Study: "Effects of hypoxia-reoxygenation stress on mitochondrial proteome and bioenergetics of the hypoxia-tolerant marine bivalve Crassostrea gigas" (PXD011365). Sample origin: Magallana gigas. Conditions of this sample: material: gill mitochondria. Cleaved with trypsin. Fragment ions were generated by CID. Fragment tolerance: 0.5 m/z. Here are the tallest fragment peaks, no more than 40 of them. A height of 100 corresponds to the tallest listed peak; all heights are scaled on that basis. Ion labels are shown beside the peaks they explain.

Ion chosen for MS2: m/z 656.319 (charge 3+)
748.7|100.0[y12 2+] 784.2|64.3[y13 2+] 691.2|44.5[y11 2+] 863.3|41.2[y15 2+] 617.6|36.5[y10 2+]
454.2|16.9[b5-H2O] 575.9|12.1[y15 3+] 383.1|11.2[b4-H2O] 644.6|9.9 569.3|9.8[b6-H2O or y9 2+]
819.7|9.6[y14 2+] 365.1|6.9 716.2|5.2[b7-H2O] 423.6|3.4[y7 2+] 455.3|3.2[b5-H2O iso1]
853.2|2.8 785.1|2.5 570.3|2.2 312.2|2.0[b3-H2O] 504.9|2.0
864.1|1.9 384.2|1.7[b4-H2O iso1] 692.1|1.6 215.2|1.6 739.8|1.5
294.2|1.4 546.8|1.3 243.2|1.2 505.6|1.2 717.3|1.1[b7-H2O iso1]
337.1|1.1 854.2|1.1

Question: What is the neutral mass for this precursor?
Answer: Take the m/z, subtract 1.00728, multiply what remains by 3, and you get 1965.935 Da.

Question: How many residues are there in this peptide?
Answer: Peptide length = 17 residues.

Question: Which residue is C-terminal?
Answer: The residue is lysine (K).

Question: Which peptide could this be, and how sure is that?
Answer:
1. EISAADFPQYPKEEQSK [almost certain]

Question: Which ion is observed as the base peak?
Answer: The ion y12 2+ accounts for m/z 748.7: the last 12 residues (DFPQYPKEEQSK), charge 2+.

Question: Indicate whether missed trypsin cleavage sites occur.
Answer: The chain stayed uncut after K12, which makes 1.

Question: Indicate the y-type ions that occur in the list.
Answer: y7, y10, y11, y12, y13, y14 and y15.